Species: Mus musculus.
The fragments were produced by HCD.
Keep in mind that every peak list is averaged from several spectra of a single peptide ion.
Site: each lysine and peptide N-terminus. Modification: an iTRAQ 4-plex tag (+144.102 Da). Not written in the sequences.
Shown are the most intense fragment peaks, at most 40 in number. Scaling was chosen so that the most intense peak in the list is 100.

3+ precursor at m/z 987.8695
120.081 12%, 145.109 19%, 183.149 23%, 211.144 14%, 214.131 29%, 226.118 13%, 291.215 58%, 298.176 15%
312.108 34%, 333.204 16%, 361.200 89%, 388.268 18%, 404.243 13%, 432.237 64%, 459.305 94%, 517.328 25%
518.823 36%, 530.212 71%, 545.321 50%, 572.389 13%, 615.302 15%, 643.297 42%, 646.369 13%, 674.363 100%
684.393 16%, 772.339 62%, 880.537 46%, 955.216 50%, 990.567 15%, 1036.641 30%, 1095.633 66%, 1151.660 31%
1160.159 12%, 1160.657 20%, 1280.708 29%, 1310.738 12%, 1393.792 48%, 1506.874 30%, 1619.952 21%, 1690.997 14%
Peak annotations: y(1) = 291.215 | y(3) = 459.305 | y(4) = 572.389 | y(7) = 880.537 | y(8) = 1036.641 | y(8) 2+ = 518.823 | y(9) = 1151.660 | y(10) = 1280.708 | y(11) = 1393.792 | y(12) = 1506.874 | y(13) = 1619.952 | y(14) = 1690.997 | y(17) 2+ = 990.567 | y(19) 2+ = 1095.633 | y(20) 2+ = 1160.159 | b(1) = 312.108 | b(3) = 530.212 | b(4) = 643.297 | b(5) = 772.339 | b(2)-H3PO4 = 361.200 | b(3)-H3PO4 = 432.237 | b(4)-H3PO4 = 545.321 | b(5)-H3PO4 = 674.363 | a(4) = 615.302 | precursor-H3PO4 3+ = 955.216 | internal-PL-CO = 183.149 | internal-PL = 211.144 | internal-PLS = 298.176 | immonium F = 120.081 | intact tag = 145.109 | y(20) 2+ M+1 = 1160.657
Best match: S[+79.9663]FALEPLSTTALILEDRPPNLPAK
Confidence in the match: firm, 99%
Mods: phosphorylation on S1 | Formula: C126[13C]6H218N31[15N]2O41P | Monoisotopic mass: 2960.5868 Da | Backbone bonds with an ion: 16 of 23 | Protein: TBC1 domain family member 12 (Tbc1d12, Q6A039) | Position in protein: 307-330 | Species: Mus musculus